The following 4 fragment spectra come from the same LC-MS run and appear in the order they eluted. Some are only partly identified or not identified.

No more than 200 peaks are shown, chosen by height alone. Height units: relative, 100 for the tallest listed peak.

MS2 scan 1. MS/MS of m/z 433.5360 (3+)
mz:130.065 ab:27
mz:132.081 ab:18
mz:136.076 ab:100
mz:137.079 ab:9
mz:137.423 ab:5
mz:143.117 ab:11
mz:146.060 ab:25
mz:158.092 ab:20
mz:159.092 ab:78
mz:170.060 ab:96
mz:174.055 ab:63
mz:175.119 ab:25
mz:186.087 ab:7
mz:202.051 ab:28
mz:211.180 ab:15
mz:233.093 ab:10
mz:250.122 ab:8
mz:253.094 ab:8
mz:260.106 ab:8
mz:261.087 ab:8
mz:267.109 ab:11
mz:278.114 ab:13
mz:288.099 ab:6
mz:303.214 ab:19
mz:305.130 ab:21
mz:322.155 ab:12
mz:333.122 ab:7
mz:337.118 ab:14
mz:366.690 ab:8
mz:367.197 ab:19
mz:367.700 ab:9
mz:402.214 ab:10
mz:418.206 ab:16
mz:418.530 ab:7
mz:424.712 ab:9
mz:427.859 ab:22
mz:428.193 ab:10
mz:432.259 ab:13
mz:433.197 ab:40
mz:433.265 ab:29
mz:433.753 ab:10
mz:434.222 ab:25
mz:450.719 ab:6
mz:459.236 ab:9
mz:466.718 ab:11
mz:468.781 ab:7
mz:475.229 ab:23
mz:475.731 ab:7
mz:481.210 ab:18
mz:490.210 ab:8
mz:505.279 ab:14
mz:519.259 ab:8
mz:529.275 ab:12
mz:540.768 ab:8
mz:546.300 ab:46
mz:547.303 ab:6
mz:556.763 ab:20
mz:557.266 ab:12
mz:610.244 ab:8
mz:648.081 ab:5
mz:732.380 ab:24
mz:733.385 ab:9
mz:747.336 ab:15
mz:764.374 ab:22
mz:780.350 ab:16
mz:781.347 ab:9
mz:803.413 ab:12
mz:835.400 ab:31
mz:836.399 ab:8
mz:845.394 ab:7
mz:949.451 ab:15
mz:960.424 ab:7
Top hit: WYNAW[Dioxidation]NEKR
Reliability: likely
Precursor neutral mass: 1297.586 Da
Peak annotations: 136.08 -> immonium Y, 137.08 -> immonium Y+i, 158.09 -> y(1)-NH3, 159.09 -> immonium W, 175.12 -> y(1), 186.09 -> internal NA, 278.11 -> internal YN, 303.21 -> y(2), 322.16 -> a(2), 333.12 -> internal W[Dioxidation]N, 418.21 -> y(6)(2+), 427.86 -> prec-NH3(3+), 428.19 -> prec-NH3(3+)+i, 466.72 -> y(7)-NH3(2+), 475.23 -> y(7)(2+), 475.73 -> y(7)(2+)+i, 529.28 -> y(4)-NH3, 546.30 -> y(4), 547.30 -> y(4)+i, 556.76 -> y(8)(2+), 557.27 -> y(8)(2+)+i, 747.34 -> y(5)-NH3, 764.37 -> y(5), 835.40 -> y(6), 836.40 -> y(6)+i, 949.45 -> y(7)

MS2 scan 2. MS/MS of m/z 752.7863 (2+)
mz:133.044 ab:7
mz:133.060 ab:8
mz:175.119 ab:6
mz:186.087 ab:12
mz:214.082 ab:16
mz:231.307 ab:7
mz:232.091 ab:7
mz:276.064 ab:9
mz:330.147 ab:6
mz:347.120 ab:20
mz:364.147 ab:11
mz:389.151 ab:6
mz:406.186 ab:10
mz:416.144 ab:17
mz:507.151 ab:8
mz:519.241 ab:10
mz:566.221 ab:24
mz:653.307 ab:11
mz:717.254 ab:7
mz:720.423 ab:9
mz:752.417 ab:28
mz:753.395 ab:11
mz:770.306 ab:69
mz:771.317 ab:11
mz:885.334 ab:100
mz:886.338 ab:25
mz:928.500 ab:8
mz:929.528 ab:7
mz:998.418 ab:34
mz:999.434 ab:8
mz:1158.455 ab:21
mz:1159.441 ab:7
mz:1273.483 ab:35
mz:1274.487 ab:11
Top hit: [Carbamidomethyl]-SSDC[Carbamidomethyl]IDGFC[Carbamidomethyl]C[Carbamidomethyl]AR
Reliability: likely
Precursor neutral mass: 1503.558 Da
Peak annotations: 133.04 -> immonium C(cam), 175.12 -> y(1), 214.08 -> b(2)-H2O, 232.09 -> b(2), 276.06 -> internal DC[Carbamidomethyl], 347.12 -> b(3), 389.15 -> internal DC[Carbamidomethyl]I, 406.19 -> y(3), 507.15 -> b(4), 566.22 -> y(4), 717.25 -> b(6)-H2O, 770.31 -> y(6), 885.33 -> y(7), 886.34 -> y(7)+i, 998.42 -> y(8), 1158.46 -> y(9), 1273.48 -> y(10), 1274.49 -> y(10)+i

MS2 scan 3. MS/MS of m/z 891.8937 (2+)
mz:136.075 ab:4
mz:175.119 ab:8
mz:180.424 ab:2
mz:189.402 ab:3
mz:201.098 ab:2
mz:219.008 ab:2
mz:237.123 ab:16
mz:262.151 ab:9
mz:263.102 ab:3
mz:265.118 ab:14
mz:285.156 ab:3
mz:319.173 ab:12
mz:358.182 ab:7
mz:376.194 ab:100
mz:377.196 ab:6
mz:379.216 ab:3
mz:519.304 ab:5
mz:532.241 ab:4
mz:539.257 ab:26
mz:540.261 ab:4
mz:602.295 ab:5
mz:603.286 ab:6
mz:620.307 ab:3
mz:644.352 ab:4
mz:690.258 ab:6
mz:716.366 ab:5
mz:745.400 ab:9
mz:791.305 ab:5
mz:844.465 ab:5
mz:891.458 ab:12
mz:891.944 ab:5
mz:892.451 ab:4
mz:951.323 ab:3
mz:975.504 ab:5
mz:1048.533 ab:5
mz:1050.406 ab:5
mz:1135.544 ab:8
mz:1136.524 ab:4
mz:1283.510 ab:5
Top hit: TYLGNALVC[Carbamidomethyl]TC[Trioxidation]YGGSR
Reliability: probable
Modified residues: carbamidomethylation on C9 and trioxidation on C11 | Formula: C73H115N21O27S2 | Share of listed intensity explained: 74% | Bonds covered: 11 of 15 | Organism: Mus musculus | Precursor neutral mass: 1781.773 Da
Peak annotations: 136.08 -> immonium Y, 175.12 -> y(1), 237.12 -> a(2), 262.15 -> y(2), 265.12 -> b(2), 285.16 -> internal LGN, 319.17 -> y(3), 358.18 -> y(4)-H2O, 376.19 -> y(4), 377.20 -> y(4)+i, 532.24 -> b(5)-NH3, 539.26 -> y(5), 540.26 -> y(5)+i, 602.30 -> b(6)-H2O, 603.29 -> b(6)-NH3, 620.31 -> b(6), 690.26 -> y(6), 716.37 -> b(7)-NH3, 791.31 -> y(7), 951.32 -> y(8), 1050.41 -> y(9)

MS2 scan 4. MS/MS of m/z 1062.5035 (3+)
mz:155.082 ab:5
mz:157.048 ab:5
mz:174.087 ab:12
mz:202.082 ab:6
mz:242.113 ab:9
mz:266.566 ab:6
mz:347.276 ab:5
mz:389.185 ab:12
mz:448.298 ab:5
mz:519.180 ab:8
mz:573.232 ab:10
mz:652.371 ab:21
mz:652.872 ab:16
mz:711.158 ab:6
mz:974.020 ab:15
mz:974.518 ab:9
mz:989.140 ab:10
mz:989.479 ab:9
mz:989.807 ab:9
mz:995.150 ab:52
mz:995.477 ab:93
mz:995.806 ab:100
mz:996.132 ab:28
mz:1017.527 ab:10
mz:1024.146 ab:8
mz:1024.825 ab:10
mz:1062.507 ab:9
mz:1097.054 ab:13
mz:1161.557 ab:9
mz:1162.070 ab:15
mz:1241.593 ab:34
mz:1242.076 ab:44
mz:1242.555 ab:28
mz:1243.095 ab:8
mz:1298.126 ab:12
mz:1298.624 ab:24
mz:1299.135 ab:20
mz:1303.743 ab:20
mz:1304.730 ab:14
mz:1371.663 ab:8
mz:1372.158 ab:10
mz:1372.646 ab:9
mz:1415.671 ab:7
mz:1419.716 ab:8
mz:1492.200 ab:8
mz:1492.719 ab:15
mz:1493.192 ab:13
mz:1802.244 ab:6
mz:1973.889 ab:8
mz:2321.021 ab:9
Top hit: NSPGSFIC[Carbamidomethyl]EC[Carbamidomethyl]SPESTLDPTKTIC[Carbamidomethyl]IETIK isolated at M+1
Reliability: probable
Modified residues: carbamidomethylation on C8, carbamidomethylation on C10 and carbamidomethylation on C23 | Formula: C134H218N34O49S3 | Share of listed intensity explained: 62% | Bonds covered: 7 of 27 | Organism: Mus musculus | Precursor neutral mass: 3184.489 Da (M+1 peak)
Peak annotations: 174.09 -> a(2), 202.08 -> b(2), 242.11 -> internal SPG, 389.19 -> internal PGSF, 573.23 -> b(6)-NH3, 652.37 -> y(11)(2+), 652.87 -> y(11)(2+)+i, 995.15 -> y(26)(3+), 995.48 -> y(26)(3+)+i, 995.81 -> y(26)(3+)+2i, 996.13 -> y(26)(3+)+3i, 1097.05 -> y(19)(2+), 1161.56 -> y(20)(2+), 1241.59 -> y(21)(2+), 1298.13 -> y(22)(2+), 1298.62 -> y(22)(2+)+i, 1299.14 -> y(22)(2+)+2i, 1303.74 -> y(11), 1371.66 -> y(23)(2+), 1372.16 -> y(23)(2+)+i, 1492.20 -> y(26)(2+)

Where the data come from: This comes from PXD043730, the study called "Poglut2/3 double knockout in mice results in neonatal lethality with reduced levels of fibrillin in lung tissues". Sampled organism(s): Mus musculus. Protease: trypsin. Instrument and fragmentation method: Q Exactive, HCD.